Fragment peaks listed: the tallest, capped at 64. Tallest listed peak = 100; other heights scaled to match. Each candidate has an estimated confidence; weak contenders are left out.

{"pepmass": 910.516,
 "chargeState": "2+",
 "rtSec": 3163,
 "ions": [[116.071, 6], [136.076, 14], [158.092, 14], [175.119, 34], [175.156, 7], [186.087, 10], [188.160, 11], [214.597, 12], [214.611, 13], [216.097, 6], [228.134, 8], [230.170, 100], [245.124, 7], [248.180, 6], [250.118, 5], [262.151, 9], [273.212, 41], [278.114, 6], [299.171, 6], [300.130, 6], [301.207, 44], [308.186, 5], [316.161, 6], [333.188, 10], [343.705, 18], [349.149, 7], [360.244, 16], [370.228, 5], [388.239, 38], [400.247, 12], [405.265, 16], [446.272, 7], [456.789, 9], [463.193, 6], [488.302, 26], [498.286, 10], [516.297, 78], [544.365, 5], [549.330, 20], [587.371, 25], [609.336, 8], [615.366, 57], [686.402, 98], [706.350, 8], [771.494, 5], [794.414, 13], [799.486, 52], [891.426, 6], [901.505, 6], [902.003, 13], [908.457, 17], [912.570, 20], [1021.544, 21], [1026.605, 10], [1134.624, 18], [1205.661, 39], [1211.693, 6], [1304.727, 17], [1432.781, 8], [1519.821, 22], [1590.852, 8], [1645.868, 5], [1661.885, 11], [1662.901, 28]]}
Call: (tmt)-ASQVAILNANYIASR
Confidence: 0.99
Alternative assignments: none close
Molecular formula: C77[13C]4H135N22[15N]O24; Monoisotopic mass: 1819.0155 Da; Cleavages seen: 13 of 14; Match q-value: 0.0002; Observed mass: 1819.017 Da
Interpreted peaks:
ion	m/z
cleaved tag	230.170
b5+	686.402
b3+	516.297
b4+	615.366
b6+	799.486
b1+	301.207
a1+	273.212
y11+	1205.661
b2+	388.239
y1+	175.119
a3+	488.302
a4+	587.371
y14+	1519.821
y9+	1021.544
b7+	912.570
y10+	1134.624
y8+	908.457
y12+	1304.727
a2+	360.244
Y immonium	136.076
y1-NH3+	158.092
p-NH3++	902.003
y7+	794.414
b8+	1026.605
b3-H2O+	498.286
internal NA	186.087
y3+	333.188
y2+	262.151
y6-NH3+	706.350
internal QV	228.134
y13+	1432.781
y5+	609.336
y4+	446.272
internal ANY	349.149
y2-NH3+	245.124
internal SQ	216.097
internal QVA	299.171
y3-NH3+	316.161
p-H2O++	901.505
b10+	1211.693
y8-NH3+	891.426
internal NANY	463.193
internal NY	278.114
internal NAN	300.130
internal NY-CO	250.118
a6+	771.494
b2-H2O+	370.228

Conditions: For digestion, trypsin was used.